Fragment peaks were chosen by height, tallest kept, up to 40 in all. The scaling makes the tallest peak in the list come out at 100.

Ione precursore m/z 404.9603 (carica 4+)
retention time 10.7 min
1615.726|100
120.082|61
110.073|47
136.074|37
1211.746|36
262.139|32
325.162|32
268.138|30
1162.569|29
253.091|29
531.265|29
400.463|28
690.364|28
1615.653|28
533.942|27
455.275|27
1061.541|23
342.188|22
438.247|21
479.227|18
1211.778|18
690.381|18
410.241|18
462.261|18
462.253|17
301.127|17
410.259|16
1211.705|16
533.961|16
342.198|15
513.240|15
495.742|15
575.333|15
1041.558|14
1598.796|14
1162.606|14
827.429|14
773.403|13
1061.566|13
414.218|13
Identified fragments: y2 (262.139) | y4 (462.253) | y5 (575.333) | y6 (690.364) | y7 (827.429) | y7++ (414.218) | y8++ (495.742) | y9 (1061.541) | y9++ (531.265) | y10 (1162.569) | b3 (342.188) | b4 (455.275) | b2-NH3 (268.138) | b3-NH3 (325.162) | b4-NH3 (438.247) | b7-NH3 (773.403) | b9-NH3++ (513.240) | precursor-H2O++++ (400.463) | int. HD (253.091) | int. YH (301.127) | immonium H (110.073) | immonium Y (136.074)
Plausible peptides:
- QRGLTAYHDISLDK, 99%
Calculated monoisotopic mass: 1615.8318 Da | Matched intensity: 54% | Backbone bonds with an ion: 9 of 13 | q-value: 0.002 | Source protein: Integral membrane protein 2C (ITM2C, Q9NQX7) | Residues: 149-162 | Observed mass: 1615.812 Da

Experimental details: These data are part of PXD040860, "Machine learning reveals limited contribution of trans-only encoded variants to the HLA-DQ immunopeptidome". Sample from Homo sapiens. No protease was added before measurement. Acquisition was done on TripleTOF 5600.